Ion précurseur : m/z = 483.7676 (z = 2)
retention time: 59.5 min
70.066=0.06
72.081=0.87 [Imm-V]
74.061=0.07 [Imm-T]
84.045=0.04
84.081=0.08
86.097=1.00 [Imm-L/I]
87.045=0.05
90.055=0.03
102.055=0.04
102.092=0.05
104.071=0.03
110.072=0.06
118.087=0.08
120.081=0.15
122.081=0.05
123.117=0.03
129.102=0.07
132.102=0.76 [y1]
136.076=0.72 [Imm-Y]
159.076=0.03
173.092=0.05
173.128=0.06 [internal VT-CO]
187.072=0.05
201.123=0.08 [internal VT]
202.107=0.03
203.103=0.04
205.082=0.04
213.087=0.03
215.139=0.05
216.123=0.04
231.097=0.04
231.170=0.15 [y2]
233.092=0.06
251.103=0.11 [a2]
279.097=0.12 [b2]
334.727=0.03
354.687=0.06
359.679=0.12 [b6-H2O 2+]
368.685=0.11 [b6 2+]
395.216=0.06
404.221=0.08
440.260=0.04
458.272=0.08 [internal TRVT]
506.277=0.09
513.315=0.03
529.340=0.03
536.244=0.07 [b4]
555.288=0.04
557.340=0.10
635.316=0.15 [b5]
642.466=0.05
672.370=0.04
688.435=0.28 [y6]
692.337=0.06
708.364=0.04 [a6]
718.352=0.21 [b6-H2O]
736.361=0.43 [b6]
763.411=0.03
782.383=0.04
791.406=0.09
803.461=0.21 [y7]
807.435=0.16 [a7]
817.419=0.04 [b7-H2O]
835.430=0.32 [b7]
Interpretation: YDTRVTVL
Posterior probability: 99%
Other candidates: -
Chemical formula: C43H71N11O14
Calculated mass: 965.5182 Da
Protein: ATP-dependent 6-phosphofructokinase, muscle type (PFKM, P08237)
Protein's organism: Homo sapiens
Precursor neutral mass: 965.521 Da
Order not shown by the fragments: T3-R4

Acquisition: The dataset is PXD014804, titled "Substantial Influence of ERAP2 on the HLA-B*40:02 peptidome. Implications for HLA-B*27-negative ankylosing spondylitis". The sample derives from Homo sapiens. Sample details: strain: HMy2.C1R transfected with HLA-B*40:02; material: B lymphoblastoid cells; extract: HLA class I-bound peptides (W6/32 immunoaffinity, acid elution). Protease digestion: not performed. Instrument: Q Exactive, HCD.